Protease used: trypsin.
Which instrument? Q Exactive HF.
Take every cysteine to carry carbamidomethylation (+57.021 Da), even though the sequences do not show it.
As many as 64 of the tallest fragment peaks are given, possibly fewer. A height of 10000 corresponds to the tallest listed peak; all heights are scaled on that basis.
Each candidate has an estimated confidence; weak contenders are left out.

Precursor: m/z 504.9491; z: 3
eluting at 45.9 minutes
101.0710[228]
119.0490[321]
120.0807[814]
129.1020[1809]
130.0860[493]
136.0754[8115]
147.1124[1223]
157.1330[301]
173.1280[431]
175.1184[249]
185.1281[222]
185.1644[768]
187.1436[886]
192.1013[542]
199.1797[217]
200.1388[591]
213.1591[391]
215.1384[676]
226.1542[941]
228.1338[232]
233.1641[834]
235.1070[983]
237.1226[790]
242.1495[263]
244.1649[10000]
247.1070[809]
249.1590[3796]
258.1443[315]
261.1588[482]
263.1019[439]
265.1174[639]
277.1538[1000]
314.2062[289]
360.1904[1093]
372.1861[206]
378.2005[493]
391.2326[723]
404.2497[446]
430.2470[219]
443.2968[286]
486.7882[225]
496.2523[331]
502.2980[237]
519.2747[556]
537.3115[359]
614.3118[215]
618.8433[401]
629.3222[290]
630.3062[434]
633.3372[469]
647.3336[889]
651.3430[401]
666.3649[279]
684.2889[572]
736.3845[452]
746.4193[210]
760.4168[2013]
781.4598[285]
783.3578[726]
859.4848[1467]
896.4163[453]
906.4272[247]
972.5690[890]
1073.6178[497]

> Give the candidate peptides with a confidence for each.
YLYTLVIQDKEK
Posterior probability: 99%

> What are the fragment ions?
101.0710 [immonium Q], 129.1020 [y1-H2O], 130.0860 [y1-NH3], 136.0754 [immonium Y], 147.1124 [y1], 185.1644 [internal-LV-CO], 187.1436 [internal-TL-CO], 213.1591 [internal-LV], 215.1384 [internal-TL], 237.1226 [internal-YT-CO], 242.1495 [internal-IQ], 247.1070 [internal-YT-H2O], 249.1590 [a2], 258.1443 [y2-H2O], 265.1174 [internal-YT], 277.1538 [b2], 314.2062 [internal-TLV], 360.1904 [internal-LYT-H2O], 372.1861 [internal-QDK], 378.2005 [internal-LYT], 404.2497 [y3], 430.2470 [y7^2], 486.7882 [y8^2], 519.2747 [y4], 537.3115 [y9^2], 618.8433 [y10^2], 629.3222 [y5-H2O], 630.3062 [y5-NH3], 647.3336 [y5], 760.4168 [y6], 859.4848 [y7], 972.5690 [y8], 1073.6178 [y9]

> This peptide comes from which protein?
Large ribosomal subunit protein eL38 (LOC116298860, A0A6P8ID84, Actinia tenebrosa), residues 68 to 79.

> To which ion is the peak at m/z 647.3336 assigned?
The m/z 647.3336 peak is y5, meaning the last 5 residues (QDKEK), charge 1+.